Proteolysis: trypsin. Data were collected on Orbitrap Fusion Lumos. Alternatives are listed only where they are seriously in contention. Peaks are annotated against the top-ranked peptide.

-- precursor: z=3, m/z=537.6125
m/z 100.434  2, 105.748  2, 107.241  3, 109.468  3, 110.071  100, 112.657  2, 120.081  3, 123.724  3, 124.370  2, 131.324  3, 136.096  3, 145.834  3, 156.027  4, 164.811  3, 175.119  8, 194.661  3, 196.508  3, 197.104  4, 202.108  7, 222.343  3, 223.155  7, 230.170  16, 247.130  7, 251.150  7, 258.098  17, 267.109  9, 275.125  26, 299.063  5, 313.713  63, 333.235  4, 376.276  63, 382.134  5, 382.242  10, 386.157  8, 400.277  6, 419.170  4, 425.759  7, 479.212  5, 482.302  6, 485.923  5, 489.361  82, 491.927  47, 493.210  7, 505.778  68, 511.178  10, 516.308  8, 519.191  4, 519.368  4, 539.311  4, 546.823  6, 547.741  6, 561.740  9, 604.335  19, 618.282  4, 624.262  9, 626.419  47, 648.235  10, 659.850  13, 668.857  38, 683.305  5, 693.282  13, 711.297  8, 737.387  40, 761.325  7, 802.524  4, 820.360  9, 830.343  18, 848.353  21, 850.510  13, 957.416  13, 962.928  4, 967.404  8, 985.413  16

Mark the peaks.
376.276 y1 +K(tmt)
489.361 y2 +I
626.419 y3 +H
313.713 y3^2
382.242 y4^2 +H
850.510 y5 +S
425.759 y5^2
482.302 y6^2 +I
546.823 y7^2 +E
604.335 y8^2 +D
668.857 y9^2 +E
737.387 y10^2 +H
491.927 y10^3
275.125 b2 +HH
519.191 b4 +ED
648.235 b5 +E
761.325 b6 +I
848.353 b7 +S
985.413 b8 +H
493.210 b8^2
561.740 b9^2 +H
618.282 b10^2 +I
659.850 y9-H2O^2
386.157 b3-H2O
830.343 b7-H2O
967.404 b8-H2O
247.130 a2
820.360 a7
957.416 a8
223.155 internal HI-CO
251.150 internal HI
267.109 internal HE
382.134 internal HED
511.178 internal HEDE
110.071 imm(H)
230.170 cleaved tag

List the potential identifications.
HHEDEISHHIK(tmt)
Match confidence: near certain
Runners-up: nothing close